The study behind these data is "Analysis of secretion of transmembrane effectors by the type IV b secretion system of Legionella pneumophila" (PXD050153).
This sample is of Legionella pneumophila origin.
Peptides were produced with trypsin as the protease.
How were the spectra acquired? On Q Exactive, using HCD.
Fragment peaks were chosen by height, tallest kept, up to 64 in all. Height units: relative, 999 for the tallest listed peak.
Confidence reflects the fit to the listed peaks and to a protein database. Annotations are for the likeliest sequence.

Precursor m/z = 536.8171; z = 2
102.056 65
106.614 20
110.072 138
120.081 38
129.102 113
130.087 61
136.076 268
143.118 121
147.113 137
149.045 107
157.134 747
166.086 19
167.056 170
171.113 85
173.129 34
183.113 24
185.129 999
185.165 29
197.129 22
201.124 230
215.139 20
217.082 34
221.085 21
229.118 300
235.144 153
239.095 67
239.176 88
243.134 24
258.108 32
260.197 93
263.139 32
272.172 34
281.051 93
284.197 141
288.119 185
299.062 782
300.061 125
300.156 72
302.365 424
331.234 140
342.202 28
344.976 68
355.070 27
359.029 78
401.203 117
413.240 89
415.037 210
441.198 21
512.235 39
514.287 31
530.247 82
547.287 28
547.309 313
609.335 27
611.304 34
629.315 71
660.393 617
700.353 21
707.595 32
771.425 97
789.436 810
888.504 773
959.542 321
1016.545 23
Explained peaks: y1 147.113, y2 260.197, y3 331.234, y5 547.309, y6 660.393, y7 789.436, y8 888.504, y9 959.542, b2 185.129, b3 284.197, b4 413.240, y1-H2O 129.102, y1-NH3 130.087, y7-H2O 771.425, a2 157.134, internal AV-CO 143.118, internal AV 171.113, internal IS-CO 173.129, internal IS-H2O 183.113, internal IS 201.124, internal EI-CO 215.139, internal SE 217.082, internal VE 229.118, internal EI 243.134, internal SEA 288.119, internal AVE 300.156, internal VEI 342.202, internal ISEA 401.203, imm. E 102.056
Best match: LAVEISEAIK
ID confidence: 99%
Other candidates: none
Modified residues: none
Chemical formula: C48H85N11O16
Calculated monoisotopic mass: 1071.6176 Da
Intensity explained: 66%
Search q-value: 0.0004
Organism: Legionella pneumophila
Measured neutral mass: 1071.620 Da
Residues whose order the peaks leave open: S6-E7